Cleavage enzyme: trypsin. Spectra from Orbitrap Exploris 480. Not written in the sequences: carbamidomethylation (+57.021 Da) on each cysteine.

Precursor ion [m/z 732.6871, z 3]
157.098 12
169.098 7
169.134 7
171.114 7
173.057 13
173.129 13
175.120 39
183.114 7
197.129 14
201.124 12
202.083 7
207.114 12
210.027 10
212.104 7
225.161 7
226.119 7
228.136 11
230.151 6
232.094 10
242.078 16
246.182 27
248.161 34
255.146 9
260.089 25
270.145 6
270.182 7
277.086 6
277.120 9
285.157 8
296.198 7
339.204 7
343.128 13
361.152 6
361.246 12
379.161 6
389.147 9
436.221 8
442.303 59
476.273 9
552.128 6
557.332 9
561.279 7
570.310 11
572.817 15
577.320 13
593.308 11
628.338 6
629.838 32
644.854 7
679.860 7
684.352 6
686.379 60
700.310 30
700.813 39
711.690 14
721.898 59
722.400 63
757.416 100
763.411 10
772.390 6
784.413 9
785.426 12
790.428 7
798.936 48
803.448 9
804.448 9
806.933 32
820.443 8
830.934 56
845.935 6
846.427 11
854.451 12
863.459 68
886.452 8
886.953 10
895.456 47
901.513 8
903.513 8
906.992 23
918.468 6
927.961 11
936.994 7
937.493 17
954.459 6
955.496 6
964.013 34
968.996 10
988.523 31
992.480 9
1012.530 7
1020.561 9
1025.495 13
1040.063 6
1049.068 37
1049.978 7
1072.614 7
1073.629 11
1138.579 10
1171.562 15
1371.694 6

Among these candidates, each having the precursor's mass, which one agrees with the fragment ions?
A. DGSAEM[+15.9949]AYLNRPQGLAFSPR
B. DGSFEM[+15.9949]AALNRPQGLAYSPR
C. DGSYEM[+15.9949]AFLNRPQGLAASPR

B, peptide DGSFEM[+15.9949]AALNRPQGLAYSPR. A count of matched b and y ions gives 5 for A, 14 for B and 4 for C.

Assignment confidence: very high
Matched peaks: 757.416 is y_14(2+) | 863.459 is y_16-CH4SO(2+) | 722.400 is y_13(2+) iso1 | 686.379 is y_12(2+) | 721.898 is y_13(2+) | 830.934 is y_15(2+) | 798.936 is y_15-CH4SO(2+) | 895.456 is y_16(2+) | 175.120 is y_1 | 629.838 is y_11(2+) | 988.523 is y_9 | 260.089 is b_3 | 242.078 is b_3-H2O | 572.817 is y_10(2+) | 173.057 is b_2 | 593.308 is y_5 | 886.953 is y_16-H2O(2+) iso1 | 232.094 is a_3 | 968.996 is y_17(2+) | 763.411 is y_7 | 255.146 is y_2-NH3 | 389.147 is b_4-H2O | 886.452 is y_16-H2O(2+) | 936.994 is y_17-CH4SO(2+)